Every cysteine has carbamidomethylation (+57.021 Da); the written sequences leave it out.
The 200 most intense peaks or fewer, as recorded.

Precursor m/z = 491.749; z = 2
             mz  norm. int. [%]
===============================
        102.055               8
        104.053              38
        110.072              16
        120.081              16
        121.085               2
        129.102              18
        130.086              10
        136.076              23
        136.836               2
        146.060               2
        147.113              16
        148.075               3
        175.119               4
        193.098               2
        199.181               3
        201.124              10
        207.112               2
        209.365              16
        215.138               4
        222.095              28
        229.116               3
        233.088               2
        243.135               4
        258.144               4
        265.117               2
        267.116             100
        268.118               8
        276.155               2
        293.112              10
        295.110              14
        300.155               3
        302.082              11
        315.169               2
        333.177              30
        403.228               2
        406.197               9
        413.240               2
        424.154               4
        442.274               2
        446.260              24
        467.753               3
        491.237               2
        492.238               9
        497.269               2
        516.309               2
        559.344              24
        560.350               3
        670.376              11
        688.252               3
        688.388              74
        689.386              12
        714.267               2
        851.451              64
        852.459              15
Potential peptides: {"MYELLGEK": "99%"}
Chemical formula: C44H71N9O14S; Explained intensity: 78%; Residues whose order the peaks leave open: none
Explained peaks: 102.06 = immonium E, 104.05 = immonium M, 129.10 = y1-H2O, 130.09 = y1-NH3, 136.08 = immonium Y, 147.11 = y1, 215.14 = internal EL-CO, 243.14 = internal EL, 258.14 = y2-H2O, 265.12 = internal YE-CO, 267.12 = a2, 268.12 = a2 M+1, 276.16 = y2, 293.11 = internal YE, 295.11 = b2, 300.16 = internal LGE, 315.17 = y3-H2O, 333.18 = y3, 406.20 = internal YEL, 413.24 = internal ELLG, 424.15 = b3, 446.26 = y4, 559.34 = y5, 560.35 = y5 M+1, 670.38 = y6-H2O, 688.39 = y6, 689.39 = y6 M+1, 851.45 = y7, 852.46 = y7 M+1

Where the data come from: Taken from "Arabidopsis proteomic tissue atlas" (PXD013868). The sample derives from Arabidopsis thaliana. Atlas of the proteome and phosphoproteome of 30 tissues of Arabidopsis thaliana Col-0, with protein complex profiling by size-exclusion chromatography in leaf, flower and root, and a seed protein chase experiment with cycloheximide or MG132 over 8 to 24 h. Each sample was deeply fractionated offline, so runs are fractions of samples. Sample details: strain: Columbia-0; genotype: wild type. Proteins were subjected to digestion with trypsin. These are HCD spectra acquired on Q Exactive HF.